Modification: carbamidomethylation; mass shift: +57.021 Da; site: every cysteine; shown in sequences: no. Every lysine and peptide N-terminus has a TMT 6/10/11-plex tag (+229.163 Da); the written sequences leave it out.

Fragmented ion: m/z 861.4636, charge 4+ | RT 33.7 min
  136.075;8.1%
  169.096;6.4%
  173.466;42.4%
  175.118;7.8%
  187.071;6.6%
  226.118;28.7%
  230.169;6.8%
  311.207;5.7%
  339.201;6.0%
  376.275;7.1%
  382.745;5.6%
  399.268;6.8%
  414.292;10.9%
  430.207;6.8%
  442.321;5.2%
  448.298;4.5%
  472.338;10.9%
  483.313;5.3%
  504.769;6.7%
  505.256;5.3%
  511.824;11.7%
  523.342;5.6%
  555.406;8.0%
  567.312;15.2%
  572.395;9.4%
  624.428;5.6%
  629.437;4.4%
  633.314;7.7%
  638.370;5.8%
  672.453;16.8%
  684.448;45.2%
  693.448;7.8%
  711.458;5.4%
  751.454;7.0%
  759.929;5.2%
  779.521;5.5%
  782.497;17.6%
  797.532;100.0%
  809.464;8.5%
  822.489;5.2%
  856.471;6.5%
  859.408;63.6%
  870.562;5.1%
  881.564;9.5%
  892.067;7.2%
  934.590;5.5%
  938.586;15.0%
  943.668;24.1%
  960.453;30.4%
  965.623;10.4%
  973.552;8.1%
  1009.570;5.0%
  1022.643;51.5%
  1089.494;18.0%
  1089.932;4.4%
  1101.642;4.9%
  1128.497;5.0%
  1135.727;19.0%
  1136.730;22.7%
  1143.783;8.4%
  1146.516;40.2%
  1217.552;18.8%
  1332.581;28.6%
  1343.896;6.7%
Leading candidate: AAFDEGKDLLVTVQAAM[Oxidation]GEEAAIDFK
Probability correct: 0.90
Elemental formula: C145[13C]12H251N32[15N]3O48S; Calculated mass: 3441.8310 Da; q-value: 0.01; Organism: Chaetomium thermophilum; Observed mass: 3441.825 Da
Peak annotations: 376.28 y1; 523.34 y2; 638.37 y3; 751.45 y4; 822.49 y5; 759.93 b10²⁺; 809.46 b11²⁺; 973.55 b14²⁺; 230.17 intact tag
Apparently also in the isolation window: IVIELPAGLIDAGETPEQCAVR/3 at m/z 860.80, with 175.12 y1; 442.32 b2; 505.26 y4; 555.41 b3; 633.31 y5; 684.45 b4; 797.53 b5; 859.41 y7; 960.45 y8; 965.62 b7; 1022.64 b8; 1089.49 y9; 1135.73 b9; 1146.52 y10; 1217.55 y11; 1332.58 y12

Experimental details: Sample species: Thermochaetoides thermophila. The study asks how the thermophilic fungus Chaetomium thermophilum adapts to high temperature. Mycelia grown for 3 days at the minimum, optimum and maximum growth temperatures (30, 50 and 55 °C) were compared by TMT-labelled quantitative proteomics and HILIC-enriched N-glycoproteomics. Sample details: strain: CGMCC 3.17990; material: mycelium; medium: CCM medium; time: 3 days growth; temperature: 30, 50 and 55 °C mixed in one TMT set; fraction: 17. Cleavage enzyme: trypsin. The spectra come from Q Exactive Plus, and fragmentation was by HCD.